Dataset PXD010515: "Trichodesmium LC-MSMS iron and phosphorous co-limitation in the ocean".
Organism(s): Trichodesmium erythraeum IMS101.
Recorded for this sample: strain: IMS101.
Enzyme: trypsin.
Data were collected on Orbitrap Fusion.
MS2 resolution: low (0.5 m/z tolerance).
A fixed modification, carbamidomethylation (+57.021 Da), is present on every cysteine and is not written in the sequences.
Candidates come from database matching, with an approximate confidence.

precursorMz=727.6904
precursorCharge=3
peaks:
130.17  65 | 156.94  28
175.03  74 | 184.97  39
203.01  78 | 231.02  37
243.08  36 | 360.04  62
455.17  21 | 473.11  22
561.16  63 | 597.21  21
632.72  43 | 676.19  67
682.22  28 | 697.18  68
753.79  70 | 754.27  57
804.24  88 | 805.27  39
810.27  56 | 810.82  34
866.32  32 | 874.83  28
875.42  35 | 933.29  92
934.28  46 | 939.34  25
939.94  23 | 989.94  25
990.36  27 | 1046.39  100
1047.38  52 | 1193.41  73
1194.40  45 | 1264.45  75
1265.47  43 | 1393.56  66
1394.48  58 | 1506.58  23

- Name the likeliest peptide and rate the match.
  TTTEELIEAFLEKDEQER
Certainty: very high

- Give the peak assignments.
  {"y8": 1046.39, "y7": 933.29, "y6": 804.24, "b2": 203.01, "y10": 1264.45, "y1": 175.03, "y9": 1193.41, "y11(2+)": 697.18, "y5": 676.19, "y11": 1393.56, "y4": 561.16, "y11+i": 1394.48, "y12(2+)": 754.27, "y13(2+)": 810.27, "y8+i": 1047.38, "y7+i": 934.28, "y9+i": 1194.40, "y10+i": 1265.47, "y10(2+)": 632.72, "y6+i": 805.27, "b2-H2O": 184.97, "y1-H2O": 156.94, "y14(2+)": 874.83, "y16(2+)": 990.36, "y15(2+) or b16(2+)": 939.34, "y12": 1506.58, "y9(2+)": 597.21}

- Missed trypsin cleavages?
  Yes; the enzyme missed 1, after K13.